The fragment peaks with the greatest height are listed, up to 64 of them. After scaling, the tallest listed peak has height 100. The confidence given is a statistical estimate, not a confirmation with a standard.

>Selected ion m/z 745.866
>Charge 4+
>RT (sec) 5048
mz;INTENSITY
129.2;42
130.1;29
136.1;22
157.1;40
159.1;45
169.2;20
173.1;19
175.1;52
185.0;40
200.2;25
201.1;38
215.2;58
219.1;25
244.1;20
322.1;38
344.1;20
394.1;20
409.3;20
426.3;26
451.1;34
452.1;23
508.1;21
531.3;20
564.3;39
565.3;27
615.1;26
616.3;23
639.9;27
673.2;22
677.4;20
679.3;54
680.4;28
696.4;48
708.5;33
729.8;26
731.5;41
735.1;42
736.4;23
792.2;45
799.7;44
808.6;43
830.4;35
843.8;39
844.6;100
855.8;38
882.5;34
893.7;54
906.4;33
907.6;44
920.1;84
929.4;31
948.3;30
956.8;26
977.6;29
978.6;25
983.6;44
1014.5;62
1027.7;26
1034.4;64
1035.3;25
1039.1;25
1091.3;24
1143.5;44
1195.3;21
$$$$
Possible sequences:
- TVFGHGYTFGGHPVSAAVAM(ox)ANLDIFER | good
Modifications: oxidation on M20
Molecular formula: C135H198N36O39S
Intensity explained: 29%
Bonds covered: 12 of 27
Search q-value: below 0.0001
Residues whose order the peaks leave open: T1-V2, F3-V14, S15-A16, A19-M20, F26-E27
Fragment matches: 175.1: y1, 451.1: y3, 564.3: y4, 679.3: y5, 792.2: y6, 906.4: y7, 977.6: y8, 1195.3: y10, 201.1: b2, 729.8: b14 2+, 808.6: b16 2+, 843.8: b17 2+, 893.7: b18 2+, 157.1: y1-H2O, 173.1: a2, 929.4: y17 2+ or b19 2+, 136.1: imm(Y), 680.4: y5 M+1

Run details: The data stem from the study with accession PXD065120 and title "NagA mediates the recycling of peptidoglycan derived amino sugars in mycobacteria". Species of origin: Mycolicibacterium smegmatis. Cells grown in 7H9 to OD600 0.8, lysed by lysozyme, bead-beating and sonication; proteins run briefly on SDS-PAGE, in-gel trypsin digestion; nanoLC on Orbitrap Fusion, HCD, label-free. Experimental condition: material: whole cells; medium: Middlebrook 7H9; time: mid-exponential phase (OD600 0.8); genotype: wild type. Proteolysis: trypsin. The instrument was Orbitrap Fusion. MS2 resolution: low (0.5 m/z tolerance).